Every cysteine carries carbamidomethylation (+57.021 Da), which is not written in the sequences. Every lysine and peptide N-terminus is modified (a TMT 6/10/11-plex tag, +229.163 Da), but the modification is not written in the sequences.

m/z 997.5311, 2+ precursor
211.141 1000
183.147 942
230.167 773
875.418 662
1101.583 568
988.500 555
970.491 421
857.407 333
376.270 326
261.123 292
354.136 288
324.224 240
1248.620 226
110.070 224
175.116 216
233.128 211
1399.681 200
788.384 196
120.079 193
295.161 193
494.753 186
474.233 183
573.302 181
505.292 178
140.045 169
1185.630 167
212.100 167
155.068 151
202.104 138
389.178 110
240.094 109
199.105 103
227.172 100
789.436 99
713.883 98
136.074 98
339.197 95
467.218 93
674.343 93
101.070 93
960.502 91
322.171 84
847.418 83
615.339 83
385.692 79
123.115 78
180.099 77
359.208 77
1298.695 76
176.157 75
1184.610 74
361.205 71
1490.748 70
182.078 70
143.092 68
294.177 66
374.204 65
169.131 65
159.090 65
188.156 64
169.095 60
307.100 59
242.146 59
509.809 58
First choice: EDVTNSLIM(+15.99)IQPILY
Confidence: strong
PTMs: oxidation on M9
Calculated mass: 1993.0645 Da
Error: -8.4 ppm
Intensity explained: 45%
Cleavages seen: 12 of 14
Protein's organism: Nematostella vectensis
Observed mass: 1993.048 Da
Stretches of unproven order: I10-Q11, P12-I13
Marked peaks: 182.08 = y1; 295.16 = y2; 505.29 = y4; 359.21 = b1; 474.23 = b2; 573.30 = b3; 674.34 = b4; 788.38 = b5; 875.42 = b6; 988.50 = b7; 1101.58 = b8; 1248.62 = b9; 857.41 = b6-H2O; 970.49 = b7-H2O; 847.42 = a6; 960.50 = a7; 324.22 = internal PIL; 339.20 = internal IQP; 374.20 = internal LIM(+15.99); 389.18 = internal M(+15.99)IQ; 101.07 = immonium Q; 136.07 = immonium Y; 230.17 = whole tag

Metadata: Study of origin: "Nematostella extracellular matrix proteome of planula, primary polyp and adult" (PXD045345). Species sampled: Nematostella vectensis. The sample: material: decellularized mesoglea (extracellular matrix). Proteins were digested with trypsin. Instrument | Q Exactive.